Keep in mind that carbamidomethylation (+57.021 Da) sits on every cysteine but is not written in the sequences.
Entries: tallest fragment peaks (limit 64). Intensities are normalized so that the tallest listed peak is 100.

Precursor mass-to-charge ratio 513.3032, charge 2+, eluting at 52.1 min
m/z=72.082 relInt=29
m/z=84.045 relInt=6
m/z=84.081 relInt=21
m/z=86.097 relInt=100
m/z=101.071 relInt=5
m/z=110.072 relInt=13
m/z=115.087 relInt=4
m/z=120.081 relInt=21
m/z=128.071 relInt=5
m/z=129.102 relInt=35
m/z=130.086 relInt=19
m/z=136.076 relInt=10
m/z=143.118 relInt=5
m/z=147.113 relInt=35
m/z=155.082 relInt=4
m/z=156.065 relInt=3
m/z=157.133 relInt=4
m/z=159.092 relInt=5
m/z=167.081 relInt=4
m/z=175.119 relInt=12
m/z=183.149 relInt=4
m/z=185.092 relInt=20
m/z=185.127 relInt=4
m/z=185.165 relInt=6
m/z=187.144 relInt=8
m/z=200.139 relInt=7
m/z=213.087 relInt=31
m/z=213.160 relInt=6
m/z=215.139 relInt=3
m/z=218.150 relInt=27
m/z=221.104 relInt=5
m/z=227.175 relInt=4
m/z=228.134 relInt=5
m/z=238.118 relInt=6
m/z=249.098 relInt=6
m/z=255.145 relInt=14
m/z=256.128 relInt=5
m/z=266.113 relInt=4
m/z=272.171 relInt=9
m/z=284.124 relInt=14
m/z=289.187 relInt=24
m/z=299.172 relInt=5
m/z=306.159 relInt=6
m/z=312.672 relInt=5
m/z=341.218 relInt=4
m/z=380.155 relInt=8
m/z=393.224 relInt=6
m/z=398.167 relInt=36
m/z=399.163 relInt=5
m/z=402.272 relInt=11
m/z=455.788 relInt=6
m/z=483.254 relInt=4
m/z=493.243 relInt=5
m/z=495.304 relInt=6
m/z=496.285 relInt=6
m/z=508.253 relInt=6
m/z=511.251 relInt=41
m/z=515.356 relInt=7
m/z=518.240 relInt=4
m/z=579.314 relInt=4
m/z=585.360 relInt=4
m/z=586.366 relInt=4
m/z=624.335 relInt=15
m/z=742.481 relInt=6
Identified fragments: 147.113 = y1 +K, 218.150 = y2 +A, 402.272 = y4 +AL, 515.356 = y5 +L, 398.167 = b4, 511.251 = b5 +L, 624.335 = b6 +L, 129.102 = y1-H2O, 130.086 = y1-NH3, 200.139 = y2-H2O, 380.155 = b4-H2O, 493.243 = b5-H2O, 483.254 = a5, 157.133 = internal-AL-CO, 185.092 = internal-PD-CO, 185.127 = internal-AL, 213.087 = internal-PD, 227.175 = internal-LL, 284.124 = internal-PDA, 84.081 = immonium K-NH3, 86.097 = immonium L/I
Suggested sequence: NPDALLALAK
Estimated confidence: 98%
Molecular formula: C46H80N12O14
Mass error: +0.1 ppm
Bond coverage: 5 of 9
Protein's organism: Myxococcus xanthus
Measured neutral mass: 1024.592 Da
Residues whose order the peaks leave open: N1-A4, A7-L8

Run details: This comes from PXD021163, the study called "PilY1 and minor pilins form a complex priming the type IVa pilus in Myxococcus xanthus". Organism of origin: Myxococcus xanthus DK 1622. The sample: strain: DK1622 derivative. The proteins had been digested by trypsin. The data come from Q Exactive.